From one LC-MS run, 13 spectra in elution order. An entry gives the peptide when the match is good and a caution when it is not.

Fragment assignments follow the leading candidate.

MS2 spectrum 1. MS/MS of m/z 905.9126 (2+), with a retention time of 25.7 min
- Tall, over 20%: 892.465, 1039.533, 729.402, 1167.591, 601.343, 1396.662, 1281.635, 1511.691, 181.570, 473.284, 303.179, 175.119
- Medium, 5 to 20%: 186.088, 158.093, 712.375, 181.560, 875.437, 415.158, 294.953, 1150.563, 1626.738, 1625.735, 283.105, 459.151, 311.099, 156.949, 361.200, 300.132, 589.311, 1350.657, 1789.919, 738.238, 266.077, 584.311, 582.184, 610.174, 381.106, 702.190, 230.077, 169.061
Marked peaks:
158.093  a2
169.061  b2-NH3
175.119  y1
186.088  b2
230.077  internal ND
283.105  b3-NH3
300.132  b3
303.179  y2
415.158  b4
459.151  internal NDN[Deamidated]N
473.284  y3
584.311  y4-NH3
601.343  y4
712.375  y5-NH3
729.402  y5
875.437  y6-NH3
892.465  y6
1039.533  y7
1150.563  y8-NH3
1167.591  y8
1281.635  y9
1396.662  y10
1511.691  y11
1625.735  y12
1626.738  y12 isotope
Candidate: NANDN[Deamidated]NQFYQQK[Acetyl]QR
Assignment confidence: 0.90
Cleavages seen: 12 of 13

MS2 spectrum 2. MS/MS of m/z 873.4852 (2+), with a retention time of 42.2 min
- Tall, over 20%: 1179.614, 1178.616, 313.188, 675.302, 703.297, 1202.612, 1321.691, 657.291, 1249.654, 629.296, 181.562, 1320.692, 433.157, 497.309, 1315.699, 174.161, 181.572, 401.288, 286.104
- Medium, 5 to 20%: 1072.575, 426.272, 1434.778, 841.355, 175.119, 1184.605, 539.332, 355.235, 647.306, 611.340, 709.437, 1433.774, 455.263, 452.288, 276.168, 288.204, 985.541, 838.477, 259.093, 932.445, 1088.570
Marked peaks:
175.119  y1
313.188  b3
355.235  internal AK[Acetyl]L
426.272  b4
497.309  b5
539.332  y5
709.437  y6
838.477  y7
1178.616  y10
1179.614  y10 isotope
1249.654  y11
1320.692  y12
1321.691  y12 isotope
1433.774  y13
1434.778  y13 isotope
Candidate: AAK[Acetyl]LAAPENEK[Acetyl]PAPVR
Assignment confidence: 0.90
Cleavages seen: 8 of 15 | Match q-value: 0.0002

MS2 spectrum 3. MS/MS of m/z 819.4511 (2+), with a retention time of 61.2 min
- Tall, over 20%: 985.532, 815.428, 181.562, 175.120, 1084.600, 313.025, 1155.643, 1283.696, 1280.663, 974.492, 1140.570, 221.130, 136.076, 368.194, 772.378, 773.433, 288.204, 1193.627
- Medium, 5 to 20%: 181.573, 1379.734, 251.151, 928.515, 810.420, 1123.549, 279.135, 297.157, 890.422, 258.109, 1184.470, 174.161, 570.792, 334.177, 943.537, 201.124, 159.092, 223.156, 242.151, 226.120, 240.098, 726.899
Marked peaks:
175.120  y1
226.120  internal PAG
242.151  internal AAV
297.157  internal PAGA
368.194  internal PAGAA
815.428  y7
928.515  y8
985.532  y9
1084.600  y10
1155.643  y11
1283.696  y13
Candidate: VSPAGAAVGLPLSDVER
Assignment confidence: 0.90
Cleavages seen: 7 of 16 | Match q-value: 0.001 | Peptide ends: one end was not made by the enzyme

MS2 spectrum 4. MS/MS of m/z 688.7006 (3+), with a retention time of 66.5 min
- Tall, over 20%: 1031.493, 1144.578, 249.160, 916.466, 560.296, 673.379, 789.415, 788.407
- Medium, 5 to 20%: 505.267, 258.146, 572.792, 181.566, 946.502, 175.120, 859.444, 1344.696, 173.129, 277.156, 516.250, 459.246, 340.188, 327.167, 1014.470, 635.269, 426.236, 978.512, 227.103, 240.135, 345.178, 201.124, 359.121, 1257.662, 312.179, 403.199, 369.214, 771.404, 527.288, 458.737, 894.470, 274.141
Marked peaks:
173.129  internal SI-CO
175.120  y1
201.124  internal SI
240.135  internal SK[Acetyl]-H2O
249.160  a2
258.146  internal SK[Acetyl]
274.141  internal SVS
277.156  b2
312.179  y2
327.167  internal SK[Acetyl]S-H2O
345.178  internal SK[Acetyl]S
359.121  internal N[Deamidated]GAD
458.737  y8++
459.246  y3
516.250  y9++
560.296  y4
572.792  y10++
673.379  y5
788.407  y6
789.415  b7-H2O
859.444  y7
894.470  y16++
916.466  y8
1014.470  y9-NH3
1031.493  y9
1144.578  y10
1257.662  y11
1344.696  y12
Candidate: LYSK[Acetyl]SVSILN[Deamidated]GADITFHR
Assignment confidence: 0.90
Cleavages seen: 13 of 17

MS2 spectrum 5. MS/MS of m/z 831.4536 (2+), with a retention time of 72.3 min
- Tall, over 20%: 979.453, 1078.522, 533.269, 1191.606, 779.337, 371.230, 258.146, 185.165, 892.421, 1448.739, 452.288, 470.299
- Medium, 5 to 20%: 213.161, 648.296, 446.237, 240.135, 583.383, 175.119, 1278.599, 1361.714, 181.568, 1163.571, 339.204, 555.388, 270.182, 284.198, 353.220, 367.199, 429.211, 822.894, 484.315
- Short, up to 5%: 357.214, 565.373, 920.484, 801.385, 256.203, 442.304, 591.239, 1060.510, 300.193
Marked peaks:
175.119  y1
185.165  a2
213.161  b2
240.135  internal SK[Acetyl]-H2O
256.203  internal K[Acetyl]L-CO
258.146  internal SK[Acetyl]
284.198  internal K[Acetyl]L
300.193  b3
339.204  internal VSK[Acetyl]-H2O
353.220  internal SK[Acetyl]L-H2O
357.214  internal VSK[Acetyl]
371.230  internal SK[Acetyl]L
429.211  y4-NH3
442.304  a4
446.237  y4
452.288  b4-H2O
470.299  b4
533.269  y5
555.388  a5
565.373  b5-H2O
583.383  b5
648.296  y6
779.337  y7
892.421  y8
979.453  y9
1060.510  y10-H2O
1078.522  y10
1191.606  y11
1361.714  y12
1448.739  y13
Candidate: LVSK[Acetyl]LVSLMDSPSSR as its M+1 isotope
Assignment confidence: 0.99
Cleavages seen: 11 of 14 | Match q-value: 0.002

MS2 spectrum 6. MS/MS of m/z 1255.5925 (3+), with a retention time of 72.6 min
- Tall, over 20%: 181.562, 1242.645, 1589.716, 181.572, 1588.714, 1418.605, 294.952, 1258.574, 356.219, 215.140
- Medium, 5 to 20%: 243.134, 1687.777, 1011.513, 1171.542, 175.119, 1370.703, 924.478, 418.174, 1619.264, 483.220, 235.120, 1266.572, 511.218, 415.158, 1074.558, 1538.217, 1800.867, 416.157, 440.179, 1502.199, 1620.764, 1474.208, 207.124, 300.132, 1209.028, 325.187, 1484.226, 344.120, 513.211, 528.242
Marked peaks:
175.119  y1
300.132  internal GGNA
344.120  internal DGGN
416.157  internal HYD
418.174  internal K[Acetyl]C[Carbamidomethyl]S
440.179  b5-NH3
511.218  b6-NH3
513.211  internal PHYD
528.242  b6
924.478  y8
1011.513  y9
1171.542  y10
1209.028  y20-NH3++
1258.574  y11
1418.605  y12
1588.714  y13
1589.716  y13 isotope
1687.777  y14
1800.867  y15
Candidate: LDGGNAYAGTIISPHYDSMLVK[Acetyl]C[Carbamidomethyl]SC[Carbamidomethyl]SGSTYEIVR as its M+1 isotope
Assignment confidence: 0.90
Cleavages seen: 10 of 33 | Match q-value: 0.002

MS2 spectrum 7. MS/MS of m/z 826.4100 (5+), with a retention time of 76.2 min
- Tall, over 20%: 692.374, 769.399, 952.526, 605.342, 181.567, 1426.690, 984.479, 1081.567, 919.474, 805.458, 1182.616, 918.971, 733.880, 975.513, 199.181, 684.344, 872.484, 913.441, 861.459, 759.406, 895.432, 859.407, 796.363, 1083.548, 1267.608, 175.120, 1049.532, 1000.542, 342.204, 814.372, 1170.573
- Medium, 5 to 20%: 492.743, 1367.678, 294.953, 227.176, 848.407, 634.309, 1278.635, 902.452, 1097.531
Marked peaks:
175.120  y1
492.743  b8++
684.344  y12++
733.880  y13++
769.399  y14++
796.363  b6-H2O
814.372  b6
861.459  y16++
895.432  b7-H2O
902.452  y8
913.441  b7
918.971  y17++
919.474  y17++ isotope
975.513  y18++
984.479  b8
1083.548  b9
1170.573  y21++
1267.608  b11-H2O
1367.678  y12
Candidate: EHFEK[Acetyl]TVAVDSVFEQNEM[Oxidation]IDAIAVTK[Acetyl]GHGFEGVTHR
Assignment confidence: 0.40

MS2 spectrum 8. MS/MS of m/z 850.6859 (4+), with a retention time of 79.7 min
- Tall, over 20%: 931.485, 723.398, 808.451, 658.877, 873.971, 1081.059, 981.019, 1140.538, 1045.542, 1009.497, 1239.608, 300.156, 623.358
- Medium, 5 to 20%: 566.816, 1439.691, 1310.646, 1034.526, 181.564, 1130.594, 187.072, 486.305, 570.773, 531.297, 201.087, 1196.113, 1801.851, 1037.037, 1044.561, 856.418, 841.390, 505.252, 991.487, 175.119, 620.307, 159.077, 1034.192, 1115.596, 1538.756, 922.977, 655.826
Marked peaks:
159.077  a2
175.119  y1
187.072  b2
201.087  internal AE
300.156  b3
486.305  y4
505.252  b9++
531.297  y9++
566.816  y10++
570.773  b10++
620.307  b11++
623.358  y11++
655.826  b12++
658.877  y12++
723.398  y13++
808.451  y14++
873.971  y15++
922.977  y16-NH3++
931.485  y16++
981.019  y17++
991.487  b9-H2O
1009.497  b9
1034.192  y27+++
1034.526  y27+++ isotope
1037.037  y18-NH3++
1044.561  y9-NH3
1045.542  y18++
1081.059  y19++
1115.596  y10-NH3
1130.594  y20++
1140.538  b10
1196.113  y21++
1239.608  b11
1310.646  b12
1439.691  b13
1538.756  b14
Candidate: GELVESHSK[Acetyl]MVAEVDMK[Acetyl]EALASGQFRPLTR
Assignment confidence: 0.90
Cleavages seen: 17 of 29 | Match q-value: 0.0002

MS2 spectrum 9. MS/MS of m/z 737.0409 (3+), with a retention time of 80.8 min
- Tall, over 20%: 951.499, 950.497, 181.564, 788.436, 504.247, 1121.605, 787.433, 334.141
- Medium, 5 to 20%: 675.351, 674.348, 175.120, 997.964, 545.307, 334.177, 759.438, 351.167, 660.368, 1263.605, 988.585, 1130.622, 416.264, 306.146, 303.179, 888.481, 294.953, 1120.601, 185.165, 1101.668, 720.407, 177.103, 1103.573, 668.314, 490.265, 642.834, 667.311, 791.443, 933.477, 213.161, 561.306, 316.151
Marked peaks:
175.120  y1
177.103  a2
490.265  y4
660.368  y5
759.438  y6
888.481  y7
1103.573  y9
1263.605  y10
Candidate: GFNIDSLVVC[Carbamidomethyl]NTEVK[Acetyl]DLSR as its M+1 isotope
Assignment confidence: 0.90
Cleavages seen: 7 of 18 | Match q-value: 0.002

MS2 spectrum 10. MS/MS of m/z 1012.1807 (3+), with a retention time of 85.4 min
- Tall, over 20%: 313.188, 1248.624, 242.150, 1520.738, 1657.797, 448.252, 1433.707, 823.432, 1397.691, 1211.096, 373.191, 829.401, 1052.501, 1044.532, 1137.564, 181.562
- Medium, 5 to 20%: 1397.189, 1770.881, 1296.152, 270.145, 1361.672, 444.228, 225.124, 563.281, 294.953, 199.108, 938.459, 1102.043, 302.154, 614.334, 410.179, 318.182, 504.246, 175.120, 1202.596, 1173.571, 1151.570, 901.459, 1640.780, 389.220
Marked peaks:
175.120  y1
225.124  b2-NH3
242.150  b2
302.154  internal MK[Acetyl]
313.188  b3
318.182  internal K[Acetyl]F
373.191  internal K[Acetyl]AM
389.220  internal K[Acetyl]FA
410.179  internal HSGQ
444.228  b4
448.252  y4
504.246  internal K[Acetyl]FAD
563.281  y5
614.334  b5
823.432  y7
829.401  y15++
938.459  y8
1044.532  y19++
1052.501  y9
1102.043  y20++
1137.564  y21++
1202.596  y22-NH3++
1211.096  y22++
1248.624  y11
1296.152  y23++
1361.672  y24++
1397.189  y25++
1397.691  y25++ isotope
1433.707  y13
1520.738  y14
1640.780  y15-NH3
1657.797  y15
1770.881  y16
Candidate: AK[Acetyl]AMK[Acetyl]FADGFLIHSGQPVNDFIDTATR
Assignment confidence: 0.90
Cleavages seen: 18 of 26 | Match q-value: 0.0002

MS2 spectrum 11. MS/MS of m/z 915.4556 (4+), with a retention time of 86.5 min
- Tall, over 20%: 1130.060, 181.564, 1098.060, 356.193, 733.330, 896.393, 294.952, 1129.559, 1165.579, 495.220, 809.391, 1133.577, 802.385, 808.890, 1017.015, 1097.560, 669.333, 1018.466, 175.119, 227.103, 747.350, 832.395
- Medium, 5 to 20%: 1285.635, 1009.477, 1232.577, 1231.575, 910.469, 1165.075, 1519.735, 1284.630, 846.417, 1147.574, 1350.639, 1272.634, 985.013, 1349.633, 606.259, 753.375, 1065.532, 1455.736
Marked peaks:
175.119  y1
356.193  b3
606.259  internal PMYVD
747.350  b6
753.375  y18+++
846.417  b7
1018.466  b9
1097.560  y18-CH4SO++
1129.559  y18++
1130.060  y18++ isotope
1147.574  b21-NH3++
1165.075  y19++
1165.579  y19++ isotope
1231.575  b11
1232.577  b11 isotope
1284.630  y10-CH4SO
1285.635  y10-CH4SO isotope
Candidate: ANK[Acetyl]PMYVDGVNVAPEVDSVLK[Acetyl]HM[Oxidation]K[Acetyl]EFSEQVR
Assignment confidence: 0.30

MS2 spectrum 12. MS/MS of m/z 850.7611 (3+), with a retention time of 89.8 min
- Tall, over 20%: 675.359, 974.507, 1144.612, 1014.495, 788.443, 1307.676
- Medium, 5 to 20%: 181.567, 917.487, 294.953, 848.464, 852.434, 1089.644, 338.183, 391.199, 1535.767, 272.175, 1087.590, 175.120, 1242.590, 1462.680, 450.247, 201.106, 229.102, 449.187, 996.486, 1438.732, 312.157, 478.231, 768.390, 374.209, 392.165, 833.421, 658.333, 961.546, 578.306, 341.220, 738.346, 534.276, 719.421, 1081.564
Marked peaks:
175.120  y1
201.106  internal PM-CO
229.102  internal PM
338.183  y6++
374.209  internal PYL
391.199  b3
392.165  internal YPM
449.187  internal PMYG
450.247  y4
478.231  b4
578.306  y5
658.333  y6-NH3
675.359  y6
738.346  b6
768.390  y14++
788.443  y7
833.421  b7-H2O
917.487  y8
974.507  y9
996.486  b8-H2O
1014.495  b8
1087.590  y10
1144.612  y11
1242.590  b10
1307.676  y12
1462.680  b12
1535.767  y14
Candidate: YGK[Acetyl]SPYLYPMYGLGELPQGFAR as its M+1 isotope
Assignment confidence: 0.95
Cleavages seen: 14 of 21 | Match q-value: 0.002

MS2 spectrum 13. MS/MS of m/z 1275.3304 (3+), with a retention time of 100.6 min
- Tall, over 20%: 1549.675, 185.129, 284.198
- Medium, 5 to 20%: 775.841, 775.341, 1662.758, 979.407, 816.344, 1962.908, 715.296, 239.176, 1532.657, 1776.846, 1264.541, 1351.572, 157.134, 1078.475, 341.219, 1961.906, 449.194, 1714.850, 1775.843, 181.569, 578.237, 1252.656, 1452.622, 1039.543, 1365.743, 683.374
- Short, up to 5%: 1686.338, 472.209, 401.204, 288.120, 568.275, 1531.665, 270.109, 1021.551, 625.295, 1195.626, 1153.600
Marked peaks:
157.134  a2
185.129  b2
270.109  internal TGE-H2O
284.198  b3
288.120  internal TGE
341.219  internal LIN
401.204  internal LTGE
449.194  y3
578.237  y4
715.296  y5
775.341  y13++
775.841  y13++ isotope
816.344  y6
979.407  y7
1078.475  y8
1264.541  y10
1351.572  y11
1452.622  y12
1531.665  y13-H2O
1532.657  y13-NH3
1549.675  y13
1662.758  y14
1775.843  y15
1776.846  y15 isotope
1961.906  y17
1962.908  y17 isotope
Candidate: IAVIGPNGAGK[Carbamyl]STLINVLTGELLPTSGEVYTHENC[Carbamidomethyl]R
Assignment confidence: 0.40

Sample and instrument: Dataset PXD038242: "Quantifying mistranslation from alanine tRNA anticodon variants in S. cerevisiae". organism=Saccharomyces cerevisiae. Proteins were subjected to digestion with trypsin. Instrument used: Orbitrap Eclipse. Fragmentation used: HCD.